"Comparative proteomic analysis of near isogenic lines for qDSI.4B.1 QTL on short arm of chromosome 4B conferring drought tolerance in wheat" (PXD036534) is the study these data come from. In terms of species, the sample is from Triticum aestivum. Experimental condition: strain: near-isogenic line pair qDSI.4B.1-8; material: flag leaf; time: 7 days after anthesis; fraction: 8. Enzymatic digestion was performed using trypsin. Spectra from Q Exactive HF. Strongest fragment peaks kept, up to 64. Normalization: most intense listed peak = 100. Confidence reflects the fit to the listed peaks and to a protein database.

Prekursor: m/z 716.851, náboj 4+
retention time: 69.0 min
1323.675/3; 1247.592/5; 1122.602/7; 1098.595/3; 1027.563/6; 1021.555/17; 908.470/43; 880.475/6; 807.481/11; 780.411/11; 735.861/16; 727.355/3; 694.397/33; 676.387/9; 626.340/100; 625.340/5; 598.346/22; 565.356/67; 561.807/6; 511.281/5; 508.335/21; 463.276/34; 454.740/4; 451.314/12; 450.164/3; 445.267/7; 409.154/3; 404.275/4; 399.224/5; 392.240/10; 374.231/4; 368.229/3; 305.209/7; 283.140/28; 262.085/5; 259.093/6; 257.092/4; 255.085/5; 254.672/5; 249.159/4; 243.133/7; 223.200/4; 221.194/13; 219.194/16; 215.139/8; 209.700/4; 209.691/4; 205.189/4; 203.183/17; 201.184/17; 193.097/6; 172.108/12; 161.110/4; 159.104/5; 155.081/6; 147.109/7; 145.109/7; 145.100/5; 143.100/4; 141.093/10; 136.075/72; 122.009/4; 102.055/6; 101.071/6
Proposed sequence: (itraq8)-SAYPGQITSNM(ox)FC(mmts)AGYLEGGK(itraq8)
Confidence: 0.99
PTMs: an iTRAQ 8-plex tag on the N-terminus, oxidation on M11, methylthio (MMTS) blocking on C13 and an iTRAQ 8-plex tag on K21
Calculated mass: 2863.3804 Da
Share of listed intensity explained: 73%
Cleavages seen: 16 of 20
Source protein: Serine protease 1 (PRSS1, P00760)
Residues: 173-193
Species: Bos taurus
Stretches of unproven order: P4-G5, S9-N10, M11-F12, G15-Y16
Assigned peaks: 451.31: y1; 508.34: y2; 254.67: y2 2+; 565.36: y3; 694.40: y4; 807.48: y5; 1027.56: y7; 1098.60: y8; 1247.59: y9; 392.24: b1; 463.28: b2; 626.34: b3; 780.41: b5; 908.47: b6; 1021.56: b7; 1122.60: b8; 1323.68: b10; 676.39: y4-H2O; 445.27: b2-H2O; 598.35: a3; 880.48: a6; 155.08: internal-PG; 215.14: internal-IT; 243.13: internal-LE; 262.09: internal-NM(ox); 283.14: internal-PGQ; 450.16: internal-TSNM(ox); 101.07: imm Q; 102.06: imm E; 136.08: imm Y; 305.21: cleaved tag